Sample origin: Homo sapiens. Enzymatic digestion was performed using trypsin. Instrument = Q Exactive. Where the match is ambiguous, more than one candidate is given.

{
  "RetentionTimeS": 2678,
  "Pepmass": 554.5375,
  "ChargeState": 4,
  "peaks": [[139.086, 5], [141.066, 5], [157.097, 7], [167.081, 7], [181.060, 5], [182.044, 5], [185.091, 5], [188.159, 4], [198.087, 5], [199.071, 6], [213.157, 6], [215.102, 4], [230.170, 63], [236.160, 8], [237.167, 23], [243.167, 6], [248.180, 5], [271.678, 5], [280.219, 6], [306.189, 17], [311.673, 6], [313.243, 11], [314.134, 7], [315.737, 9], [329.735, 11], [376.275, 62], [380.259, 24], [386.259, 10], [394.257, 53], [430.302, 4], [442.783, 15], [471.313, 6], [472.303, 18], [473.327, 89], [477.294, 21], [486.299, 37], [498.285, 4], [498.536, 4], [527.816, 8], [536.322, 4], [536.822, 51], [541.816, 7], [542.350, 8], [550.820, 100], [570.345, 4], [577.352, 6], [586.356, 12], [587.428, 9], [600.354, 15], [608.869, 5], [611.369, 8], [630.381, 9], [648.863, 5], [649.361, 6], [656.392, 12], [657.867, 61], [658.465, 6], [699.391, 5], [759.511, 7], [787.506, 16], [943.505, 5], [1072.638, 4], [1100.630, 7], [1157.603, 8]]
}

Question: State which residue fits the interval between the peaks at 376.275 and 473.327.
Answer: The spacing of 97.052 matches proline (P), whose residue mass is 97.053.

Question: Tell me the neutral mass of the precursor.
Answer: Evaluating 4 × (m/z − 1.00728) gives 2214.121 Da.

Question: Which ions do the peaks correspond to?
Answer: 376.275 y1, 473.327 y2, 237.167 y2++, 587.428 b1, 658.465 b2, 329.735 b2++, 787.506 b3, 394.257 b3++, 442.783 b4++, 486.299 b5++, 1100.630 b6, 550.820 b6++, 600.354 b7++, 657.867 b8++, 542.350 y3-H3PO4, 271.678 y3-H3PO4++, 656.392 y4-H3PO4, 477.294 b5-H2O++, 541.816 b6-H2O++, 648.863 b8-H2O++, 649.361 b8-NH3++, 759.511 a3, 1072.638 a6, 157.097 int. PS-CO, 167.081 int. PS-H2O, 185.091 int. PS, 215.102 int. VD, 314.134 int. EPS, 230.170 cleaved tag

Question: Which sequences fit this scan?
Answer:
#1 (tmt)-K(tmt)AEPSEVDM(ox)NS(ph)PK(tmt) [99%]

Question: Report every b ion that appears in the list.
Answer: b1, b2, b3, b4, b5, b6, b7 and b8.

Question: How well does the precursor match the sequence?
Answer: We calculate m/z 554.5376, so the error is -0.1 ppm.

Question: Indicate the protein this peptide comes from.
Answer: Nucleolar RNA helicase 2 (DDX21, Q9NR30), residues 61 to 73.

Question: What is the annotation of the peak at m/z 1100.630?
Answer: That peak, m/z 1100.630, is b6: the first 6 residues (KAEPSE), charge 1+.